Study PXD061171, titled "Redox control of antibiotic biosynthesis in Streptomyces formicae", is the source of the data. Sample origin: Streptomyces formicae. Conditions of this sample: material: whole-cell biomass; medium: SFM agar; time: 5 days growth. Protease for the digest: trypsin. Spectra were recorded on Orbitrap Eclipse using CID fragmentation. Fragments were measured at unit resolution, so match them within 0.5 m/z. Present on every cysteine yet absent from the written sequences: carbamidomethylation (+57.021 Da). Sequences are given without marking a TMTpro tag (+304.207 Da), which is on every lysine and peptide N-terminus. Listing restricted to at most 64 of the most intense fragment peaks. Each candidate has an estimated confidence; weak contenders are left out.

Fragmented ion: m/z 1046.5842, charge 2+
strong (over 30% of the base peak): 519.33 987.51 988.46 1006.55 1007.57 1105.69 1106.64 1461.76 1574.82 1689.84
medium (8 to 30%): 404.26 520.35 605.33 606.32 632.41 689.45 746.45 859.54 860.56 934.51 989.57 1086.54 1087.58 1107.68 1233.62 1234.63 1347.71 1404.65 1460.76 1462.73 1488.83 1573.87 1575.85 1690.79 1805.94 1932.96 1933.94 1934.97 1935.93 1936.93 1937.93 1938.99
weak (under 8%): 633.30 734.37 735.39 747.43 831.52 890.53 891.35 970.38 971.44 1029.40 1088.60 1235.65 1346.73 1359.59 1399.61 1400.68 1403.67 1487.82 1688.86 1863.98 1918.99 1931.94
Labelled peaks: 404.26 (b1); 519.33 (b2); 520.35 (b2 13C); 605.33 (y5); 606.32 (y5 13C); 632.41 (b3); 689.45 (b4); 734.37 (y6); 746.45 (b5); 747.43 (b5 13C); 831.52 (a6); 859.54 (b6); 860.56 (b6 13C); 890.53 (y8); 970.38 (y9-17); 987.51 (y9); 1006.55 (b7); 1086.54 (y10); 1087.58 (b8-18); 1088.60 (b8-18 13C); 1105.69 (b8); 1233.62 (y11); 1346.73 (y12); 1403.67 (y13); 1460.76 (y14); 1487.82 (b12); 1573.87 (y15); 1688.86 (y16)
Candidate: VDLGGLFVPGVEGMELR (strong)
Modifications: only the fixed ones | Formula: C88[13C]7H155N21[15N]2O27S | Mass error: +8.6 ppm | Backbone bonds with an ion: 11 of 16 | Order taken from the database: G10-V11, G13-R17